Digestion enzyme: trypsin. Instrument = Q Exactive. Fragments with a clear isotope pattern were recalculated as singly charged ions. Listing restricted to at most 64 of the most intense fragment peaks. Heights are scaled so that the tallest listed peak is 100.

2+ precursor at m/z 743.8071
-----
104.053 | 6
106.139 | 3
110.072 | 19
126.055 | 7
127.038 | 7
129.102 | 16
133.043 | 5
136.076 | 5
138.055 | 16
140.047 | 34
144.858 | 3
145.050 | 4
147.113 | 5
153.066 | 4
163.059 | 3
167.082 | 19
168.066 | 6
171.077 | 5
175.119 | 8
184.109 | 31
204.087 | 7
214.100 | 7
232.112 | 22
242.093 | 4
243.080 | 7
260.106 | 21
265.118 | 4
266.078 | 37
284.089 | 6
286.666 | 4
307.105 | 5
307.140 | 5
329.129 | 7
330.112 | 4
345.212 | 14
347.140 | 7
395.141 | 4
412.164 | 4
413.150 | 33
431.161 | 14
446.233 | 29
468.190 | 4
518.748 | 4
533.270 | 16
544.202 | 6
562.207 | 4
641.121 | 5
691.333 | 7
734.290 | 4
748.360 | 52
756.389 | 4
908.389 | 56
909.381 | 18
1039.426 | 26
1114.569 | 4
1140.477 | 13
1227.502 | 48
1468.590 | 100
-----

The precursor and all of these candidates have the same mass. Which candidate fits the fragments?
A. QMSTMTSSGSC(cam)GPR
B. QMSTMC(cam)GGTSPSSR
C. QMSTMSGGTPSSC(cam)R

Select B (QMSTMC(cam)GGTSPSSR). Matched b and y fragment ions: 7 for A, 11 for B and 7 for C.

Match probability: 0.99
Identified fragments: immonium M = 104.053 | immonium C(cam) = 133.043 | y1 = 175.119 | a2 = 232.112 | b2-H2O = 242.093 | b2-NH3 = 243.080 | b2 = 260.106 | b3-H2O = 329.129 | b3-NH3 = 330.112 | b3 = 347.140 | b4-NH3 = 431.161 | y4 = 446.233 | y5 = 533.270 | b5-NH3 = 562.207 | y7 = 691.333 | y8 = 748.360 | y9 = 908.389 | y10 = 1039.426 | y11 = 1140.477 | y12 = 1227.502